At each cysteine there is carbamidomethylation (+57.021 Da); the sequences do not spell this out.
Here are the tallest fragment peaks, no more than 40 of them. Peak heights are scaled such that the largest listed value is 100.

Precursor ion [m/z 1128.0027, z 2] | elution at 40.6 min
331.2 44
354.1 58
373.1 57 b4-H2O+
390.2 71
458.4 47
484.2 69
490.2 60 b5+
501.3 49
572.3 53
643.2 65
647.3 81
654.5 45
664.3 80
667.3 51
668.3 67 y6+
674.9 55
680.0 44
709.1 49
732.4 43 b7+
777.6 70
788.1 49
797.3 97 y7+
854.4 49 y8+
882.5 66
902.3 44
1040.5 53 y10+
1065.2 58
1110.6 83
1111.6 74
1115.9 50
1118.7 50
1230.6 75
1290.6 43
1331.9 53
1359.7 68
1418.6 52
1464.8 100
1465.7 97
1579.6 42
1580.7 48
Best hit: AGM[+15.9949]DVLEEVLAAGEGEGGYEDK - highly likely, 90%
Modifications: oxidation on M3; Formula: C94H147N23O39S; Mass error: -1.7 ppm; Intensity explained: 18%; Bonds covered: 6 of 21; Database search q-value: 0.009; Order taken from the database: A1-V5, L6-E7, E8-A12, G13-E14, G17-K22

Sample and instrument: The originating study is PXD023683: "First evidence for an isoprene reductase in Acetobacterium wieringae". Digestion was done with trypsin. Instrument used: Orbitrap Fusion Lumos. Fragmentation used: HCD. Low-resolution MS/MS; allow 0.5 m/z on fragment masses.